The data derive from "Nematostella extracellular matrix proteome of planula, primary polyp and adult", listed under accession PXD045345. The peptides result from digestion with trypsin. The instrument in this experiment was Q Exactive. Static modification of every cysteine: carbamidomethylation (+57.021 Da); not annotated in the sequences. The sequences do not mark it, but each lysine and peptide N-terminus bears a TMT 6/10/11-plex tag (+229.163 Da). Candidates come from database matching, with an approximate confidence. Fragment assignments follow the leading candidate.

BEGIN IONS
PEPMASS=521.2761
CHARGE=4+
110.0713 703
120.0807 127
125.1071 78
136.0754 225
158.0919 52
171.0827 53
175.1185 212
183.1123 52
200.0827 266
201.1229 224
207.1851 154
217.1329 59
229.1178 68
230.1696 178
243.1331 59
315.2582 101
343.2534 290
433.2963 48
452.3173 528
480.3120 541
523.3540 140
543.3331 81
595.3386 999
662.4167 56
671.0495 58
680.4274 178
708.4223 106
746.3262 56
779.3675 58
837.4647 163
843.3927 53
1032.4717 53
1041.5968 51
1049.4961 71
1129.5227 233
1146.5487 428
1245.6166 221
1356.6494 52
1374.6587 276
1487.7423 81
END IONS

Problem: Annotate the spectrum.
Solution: 175.1185 is y1+, 746.3262 is y5+, 1049.4961 is y7+, 1146.5487 is y8+, 1245.6166 is y9+, 1374.6587 is y10+, 1487.7423 is y11+, 343.2534 is b1+, 480.3120 is b2+, 595.3386 is b3+, 708.4223 is b4+, 837.4647 is b5+, 158.0919 is y1-NH3+, 1032.4717 is y7-NH3+, 1129.5227 is y8-NH3+, 1356.6494 is y10-H2O+, 315.2582 is a1+, 452.3173 is a2+, 680.4274 is a4+, 201.1229 is int DI-CO, 229.1178 is int DI, 243.1331 is int IE, 110.0713 is immonium H, 120.0807 is immonium F, 136.0754 is immonium Y, 230.1696 is cleaved tag

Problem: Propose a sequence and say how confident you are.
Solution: LHDIEVPFRCFYTR, high, 99%